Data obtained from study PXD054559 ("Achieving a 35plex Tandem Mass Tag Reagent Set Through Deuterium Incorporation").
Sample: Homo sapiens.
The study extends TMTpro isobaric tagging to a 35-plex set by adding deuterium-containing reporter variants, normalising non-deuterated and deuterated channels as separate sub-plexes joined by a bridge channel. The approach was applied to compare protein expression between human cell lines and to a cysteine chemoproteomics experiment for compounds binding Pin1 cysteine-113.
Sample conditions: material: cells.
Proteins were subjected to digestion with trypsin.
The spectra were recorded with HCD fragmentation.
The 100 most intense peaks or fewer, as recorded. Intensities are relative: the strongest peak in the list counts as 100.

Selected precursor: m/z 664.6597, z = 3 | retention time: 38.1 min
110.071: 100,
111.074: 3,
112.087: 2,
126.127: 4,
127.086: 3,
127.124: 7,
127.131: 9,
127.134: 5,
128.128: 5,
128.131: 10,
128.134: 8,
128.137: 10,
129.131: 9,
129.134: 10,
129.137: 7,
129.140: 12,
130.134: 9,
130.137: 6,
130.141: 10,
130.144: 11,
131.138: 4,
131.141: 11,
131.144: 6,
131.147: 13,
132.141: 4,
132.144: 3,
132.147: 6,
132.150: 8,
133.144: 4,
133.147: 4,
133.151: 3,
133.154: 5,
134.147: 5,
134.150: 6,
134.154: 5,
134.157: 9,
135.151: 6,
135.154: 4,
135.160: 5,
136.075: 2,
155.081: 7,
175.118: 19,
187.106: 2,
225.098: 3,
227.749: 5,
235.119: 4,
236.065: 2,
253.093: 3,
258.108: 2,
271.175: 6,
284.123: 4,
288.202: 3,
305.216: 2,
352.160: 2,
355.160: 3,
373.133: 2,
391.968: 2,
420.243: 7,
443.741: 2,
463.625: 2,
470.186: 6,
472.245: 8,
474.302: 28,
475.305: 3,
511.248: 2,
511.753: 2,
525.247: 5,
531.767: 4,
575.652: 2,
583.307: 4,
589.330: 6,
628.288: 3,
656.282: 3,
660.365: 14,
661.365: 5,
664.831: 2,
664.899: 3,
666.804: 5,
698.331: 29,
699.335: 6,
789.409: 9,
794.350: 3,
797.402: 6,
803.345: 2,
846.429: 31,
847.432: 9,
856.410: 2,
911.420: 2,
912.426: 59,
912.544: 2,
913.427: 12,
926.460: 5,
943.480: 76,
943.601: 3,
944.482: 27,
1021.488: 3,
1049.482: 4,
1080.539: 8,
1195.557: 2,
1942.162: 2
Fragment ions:
- y1, 175.118
- y2, 288.202
- y4, 474.302
- y5, 589.330
- y6, 660.365
- y7, 789.409
- y8, 846.429
- y9, 943.480
- y9(2+), 472.245
- y10, 1080.539
- y11, 1195.557
- b1, 420.243
- b2, 583.307
- b3, 698.331
- b4, 797.402
- b5, 912.426
- b6, 1049.482
- b6(2+), 525.247
- b9(2+), 666.804
- b12(2+), 803.345
- y2-17, 271.175
- y9-17, 926.460
- y10-18(2+), 531.767
- b12-18(2+), 794.350
- a6, 1021.488
- internal PG-28, 127.086
- internal PG, 155.081
- internal SV, 187.106
- internal DH-28, 225.098
- internal HP, 235.119
- internal DH, 253.093
- internal GEA, 258.108
- internal PGE, 284.123
- internal VDH, 352.160
- internal PGEA, 355.160
- internal GEAD, 373.133
- internal PGEAD, 470.186
- imm H, 110.071
- imm R-17, 112.087
- imm Y, 136.075
- intact tag, 305.216
- reporter, 126.127
- reporter, 127.124
- reporter, 127.131
- reporter, 127.134
- reporter, 128.128
- reporter, 128.131
- reporter, 128.134
- reporter, 128.137
- reporter, 129.131
- reporter, 129.134
- reporter, 129.137
- reporter, 129.140
- reporter, 130.134
- reporter, 130.137
- reporter, 130.141
- reporter, 130.144
- reporter, 131.138
- reporter, 131.141
- reporter, 131.144
- reporter, 131.147
- reporter, 132.141
- reporter, 132.144
- reporter, 132.147
- reporter, 132.150
- reporter, 133.144
- reporter, 133.147
- reporter, 133.151
- reporter, 133.154
- reporter, 134.147
- reporter, 134.150
- reporter, 134.154
- reporter, 134.157
- reporter, 135.151
- reporter, 135.154
- reporter, 135.160
- imm H M+1, 111.074
- y4 M+1, 475.305
- y6 M+1, 661.365
- b3 M+1, 699.335
- y8 M+1, 847.432
- b5 M+1, 913.427
- y9 M+1, 944.482
Best hit: [TMTpro]-DYDVDHPGEADSVLR (almost certain)
PTMs: a TMTpro tag on the N-terminus; Chemical formula: C79[13C]7H131N21[15N]2O31; Calculated mass: 1990.9557 Da; Backbone bonds with an ion: 14 of 14; From protein: SURP and G-patch domain-containing protein 2 (SUGP2, Q8IX01); Position in protein: 190-204; Taxon: Homo sapiens